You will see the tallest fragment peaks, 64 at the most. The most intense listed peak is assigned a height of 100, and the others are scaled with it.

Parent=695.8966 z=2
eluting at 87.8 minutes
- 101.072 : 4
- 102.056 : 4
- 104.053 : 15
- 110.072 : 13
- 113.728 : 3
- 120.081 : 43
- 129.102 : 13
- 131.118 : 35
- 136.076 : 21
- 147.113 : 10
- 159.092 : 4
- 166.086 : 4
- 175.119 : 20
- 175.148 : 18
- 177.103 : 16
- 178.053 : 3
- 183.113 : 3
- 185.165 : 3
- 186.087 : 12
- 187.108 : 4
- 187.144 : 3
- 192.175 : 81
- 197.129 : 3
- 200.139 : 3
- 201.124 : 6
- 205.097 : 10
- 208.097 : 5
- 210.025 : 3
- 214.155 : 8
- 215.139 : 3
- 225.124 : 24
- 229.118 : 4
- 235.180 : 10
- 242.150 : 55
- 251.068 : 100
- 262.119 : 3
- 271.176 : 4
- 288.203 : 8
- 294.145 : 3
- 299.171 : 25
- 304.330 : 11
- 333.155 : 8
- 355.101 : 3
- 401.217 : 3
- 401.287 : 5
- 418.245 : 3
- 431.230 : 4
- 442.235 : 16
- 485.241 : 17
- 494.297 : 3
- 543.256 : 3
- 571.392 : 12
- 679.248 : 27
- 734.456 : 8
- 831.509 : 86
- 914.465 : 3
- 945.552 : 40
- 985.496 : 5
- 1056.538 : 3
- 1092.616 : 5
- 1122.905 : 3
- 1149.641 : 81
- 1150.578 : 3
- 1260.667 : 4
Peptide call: IQGFNPYGLIIR (very high)
Modified residues: none | Monoisotopic mass: 1389.7769 Da | Bond coverage: 9 of 11 | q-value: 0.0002 | Observed mass: 1389.779 Da
Labelled peaks: {"101.072": "imm(Q)", "120.081": "imm(F)", "136.076": "imm(Y)", "175.119": "y1", "177.103": "int GF-CO", "186.087": "int QG", "205.097": "int GF", "214.155": "a2", "225.124": "b2-NH3", "242.150": "b2", "262.119": "int FN", "271.176": "a3", "288.203": "y2", "299.171": "b3", "333.155": "int QGF", "401.287": "y3", "431.230": "int PYGL", "543.256": "b5-NH3", "571.392": "y5", "734.456": "y6", "831.509": "y7", "945.552": "y8", "1092.616": "y9", "1149.641": "y10", "1260.667": "y11-NH3"}

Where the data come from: Enzyme used for proteolysis: trypsin. The experiment used Q Exactive as its mass spectrometer.